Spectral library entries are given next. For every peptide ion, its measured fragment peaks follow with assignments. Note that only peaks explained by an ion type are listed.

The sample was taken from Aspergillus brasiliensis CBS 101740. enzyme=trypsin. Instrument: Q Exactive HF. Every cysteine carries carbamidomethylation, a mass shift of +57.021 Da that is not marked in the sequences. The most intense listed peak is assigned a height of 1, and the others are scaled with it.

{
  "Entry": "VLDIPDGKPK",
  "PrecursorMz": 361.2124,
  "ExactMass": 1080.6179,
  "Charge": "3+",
  "peaks": [[84.081,0.320,"imm. K-NH3"],[86.097,1.000,"imm. L/I"],[129.102,0.363,"y1-H2O"],[130.086,0.103,"y1-NH3"],[147.112,0.222,"y1"],[185.165,0.462,"a2"],[213.159,0.146,"b2"],[226.153,0.101,"y2-H2O"],[244.165,0.371,"y2"],[312.177,0.093,"y6-H2O(2+)"],[321.183,0.335,"y6(2+)"],[398.202,0.183,"internal PDGK"],[544.306,0.133,"y5"],[641.353,0.286,"y6"]]
}
Certainty: 98%

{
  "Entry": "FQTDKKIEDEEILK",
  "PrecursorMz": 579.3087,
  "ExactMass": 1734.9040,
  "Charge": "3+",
  "peaks": [[120.081,1.000,"imm. F"],[129.102,0.419,"y1-H2O"],[130.086,0.126,"y1-NH3"],[147.113,0.282,"y1"],[242.185,0.049,"y2-H2O"],[259.107,0.113,"b2-NH3"],[260.196,0.156,"y2"],[276.134,0.227,"b2"],[373.279,0.055,"y3"],[622.853,0.133,"y10(2+)"],[631.362,0.060,"y5"],[730.888,0.225,"y12(2+)"],[746.393,0.101,"y6"],[786.408,0.125,"b13-H2O(2+)"],[794.915,0.075,"y13(2+)"],[875.430,0.165,"y7"],[988.516,0.162,"y8"],[1116.608,0.068,"y9"]]
}
Certainty: 99%

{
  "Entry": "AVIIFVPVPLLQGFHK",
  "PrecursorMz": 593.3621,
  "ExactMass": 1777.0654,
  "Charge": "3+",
  "peaks": [[143.117,0.468,"a2"],[169.133,0.486,"internal VP-CO"],[171.113,0.374,"b2"],[183.149,0.092,"internal PL-CO"],[197.129,0.334,"internal VP"],[199.180,0.316,"internal II-CO"],[211.143,0.056,"internal PL"],[219.149,0.239,"internal FV-CO"],[227.175,0.350,"internal II"],[233.164,0.180,"internal IF-CO"],[247.143,0.114,"internal FV"],[261.159,0.328,"internal IF"],[284.197,0.241,"b3"],[324.227,0.069,"internal PLL"],[374.242,0.185,"internal IIF"],[470.274,0.589,"y8(2+)"],[488.260,0.053,"y4"],[568.333,0.075,"y10(2+)"],[599.284,0.070,"y5-NH3"],[616.315,0.057,"y5"],[729.401,0.235,"y6"],[842.483,0.083,"y7"],[939.542,1.000,"y8"],[1038.604,0.059,"y9"],[1135.663,0.576,"y10"]]
}
Certainty: 99%